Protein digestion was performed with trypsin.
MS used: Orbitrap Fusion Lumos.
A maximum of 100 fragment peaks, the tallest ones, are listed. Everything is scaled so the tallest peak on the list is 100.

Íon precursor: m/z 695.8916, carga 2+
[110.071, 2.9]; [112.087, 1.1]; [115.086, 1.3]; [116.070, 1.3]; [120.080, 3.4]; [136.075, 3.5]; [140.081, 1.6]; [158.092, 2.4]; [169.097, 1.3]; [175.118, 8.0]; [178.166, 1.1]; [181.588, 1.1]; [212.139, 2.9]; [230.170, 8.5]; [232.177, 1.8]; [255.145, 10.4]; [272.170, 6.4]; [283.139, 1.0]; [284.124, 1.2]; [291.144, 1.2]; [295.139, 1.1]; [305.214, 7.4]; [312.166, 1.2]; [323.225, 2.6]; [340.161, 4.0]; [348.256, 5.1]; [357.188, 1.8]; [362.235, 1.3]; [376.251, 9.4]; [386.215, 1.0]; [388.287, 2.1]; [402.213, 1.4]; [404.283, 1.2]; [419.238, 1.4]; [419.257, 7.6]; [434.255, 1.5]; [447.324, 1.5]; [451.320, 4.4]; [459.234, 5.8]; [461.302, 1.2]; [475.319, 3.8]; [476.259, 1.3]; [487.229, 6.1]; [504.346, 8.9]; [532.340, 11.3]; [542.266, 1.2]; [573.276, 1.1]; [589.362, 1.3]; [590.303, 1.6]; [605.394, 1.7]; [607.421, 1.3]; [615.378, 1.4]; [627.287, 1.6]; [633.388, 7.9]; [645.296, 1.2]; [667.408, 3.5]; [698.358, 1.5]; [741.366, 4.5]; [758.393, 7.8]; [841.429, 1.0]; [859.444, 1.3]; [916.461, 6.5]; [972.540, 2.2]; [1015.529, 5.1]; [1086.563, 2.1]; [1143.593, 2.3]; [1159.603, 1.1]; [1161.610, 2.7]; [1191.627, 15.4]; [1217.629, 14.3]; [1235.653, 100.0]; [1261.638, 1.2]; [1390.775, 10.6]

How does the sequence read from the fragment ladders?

The precursor's neutral mass is 1389.769 Da, given m/z 695.8916 and charge 2+.

y ladder, read from the C-terminal end, beginning with water plus a proton (19.018):
y1 175.118: +156.100 = R
y2 272.170: +97.052 = P
y3 419.238: +147.068 = F
y4 476.259: +57.021 = G
y? 590.303: +114.044 = possibly N, or G + G
y? 758.393: +168.090 = a gap consistent with A + P
y? 859.444: +101.051 = T
y? 916.461: +57.017 = G
y? 1015.529: +99.068 = V
Spacing between the final y ion and MH+: 375.25 = A with the terminal +304.21

b ladder from the N-terminus, baseline proton = 1.007:
b1 376.251: +375.244 = A with the terminal +304.21
b2 475.319: +99.068 = V
b3 532.340: +57.021 = G
b4 633.388: +101.048 = T
b? 972.540: +339.152 = residues not identified by this step
How far from the last b ion to MH+ minus water? 400.23 = residues not identified by this step

So far the sequence reads (+304.21)-AVGT[168.090][114.044]GFPR, with masses in place of the unread parts.

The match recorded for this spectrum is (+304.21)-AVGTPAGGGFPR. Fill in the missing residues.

168.090: PA, 168.090 by calculation
114.044: GG, 114.043 by calculation
Its calculated mass is 1389.769 Da, and the precursor gives 1389.769.

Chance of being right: 99%
Fragment matches: 112.087 R-NH3 immonium, 120.080 F immonium, 158.092 y1-NH3, 175.118 y1, 255.145 y2-NH3, 272.170 y2, 283.139 internal PAGG, 305.214 tag ion, 340.161 internal PAGGG, 348.256 a1, 376.251 b1, 402.213 y3-NH3, 419.238 y3, 447.324 a2, 459.234 y4-NH3, 475.319 b2, 476.259 y4, 487.229 internal PAGGGF, 504.346 a3, 532.340 b3, 573.276 y6-NH3, 590.303 y6, 605.394 a4, 615.378 b4-H2O, 633.388 b4, 741.366 y8-NH3, 758.393 y8, 841.429 y9-H2O, 859.444 y9, 916.461 y10, 972.540 b9, 1015.529 y11, 1390.775 precursor